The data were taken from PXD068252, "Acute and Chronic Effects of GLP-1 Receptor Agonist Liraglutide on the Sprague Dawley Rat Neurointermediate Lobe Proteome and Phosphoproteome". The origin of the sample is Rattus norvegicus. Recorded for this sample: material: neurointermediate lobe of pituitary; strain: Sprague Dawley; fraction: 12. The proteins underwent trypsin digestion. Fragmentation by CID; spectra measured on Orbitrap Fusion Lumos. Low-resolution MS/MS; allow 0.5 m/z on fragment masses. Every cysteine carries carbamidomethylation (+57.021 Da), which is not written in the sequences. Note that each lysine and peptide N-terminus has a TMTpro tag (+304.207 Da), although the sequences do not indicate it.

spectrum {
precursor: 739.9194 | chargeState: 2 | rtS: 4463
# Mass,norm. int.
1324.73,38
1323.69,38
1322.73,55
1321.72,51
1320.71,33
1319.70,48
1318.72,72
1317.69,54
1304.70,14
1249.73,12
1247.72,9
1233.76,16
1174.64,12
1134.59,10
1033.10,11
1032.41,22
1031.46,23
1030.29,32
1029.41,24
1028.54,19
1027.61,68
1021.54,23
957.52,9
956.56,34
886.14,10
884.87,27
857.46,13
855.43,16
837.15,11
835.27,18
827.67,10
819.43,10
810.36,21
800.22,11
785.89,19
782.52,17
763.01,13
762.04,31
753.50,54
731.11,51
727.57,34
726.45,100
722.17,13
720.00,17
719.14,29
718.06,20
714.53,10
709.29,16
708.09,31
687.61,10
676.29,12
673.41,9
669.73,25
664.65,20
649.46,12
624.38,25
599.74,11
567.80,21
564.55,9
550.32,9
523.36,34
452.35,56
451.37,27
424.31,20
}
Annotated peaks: {"726.45": "y7+", "855.43": "y8+ +E", "956.56": "y9+ +T", "1027.61": "y10+ +A", "452.35": "b1+ +F", "523.36": "b2+ +A", "624.38": "b3+ +T", "753.50": "b4+ +E", "810.36": "b5+ +G", "1021.54": "b7+ +PN", "1134.59": "b8+ +L", "1233.76": "b9+ +V", "1304.70": "b10+ +A", "424.31": "a1+", "782.52": "a5+", "731.11": "parent-H2O++", "727.57": "y7+ M+1", "957.52": "y9+ M+1", "1028.54": "y10+ M+1"}
Top candidate: FATEGPNLVAR
Conf.: 99%
Competing matches: n/a
Molecular formula: C60[13C]7H108N16[15N]2O19 | Matched intensity: 38% | Bond coverage: 9 of 10 | Protein's organism: Rattus norvegicus | Measured neutral mass: 1477.824 Da | Cleavage: one end was not made by the enzyme | Residues the ladder does not order: P6-N7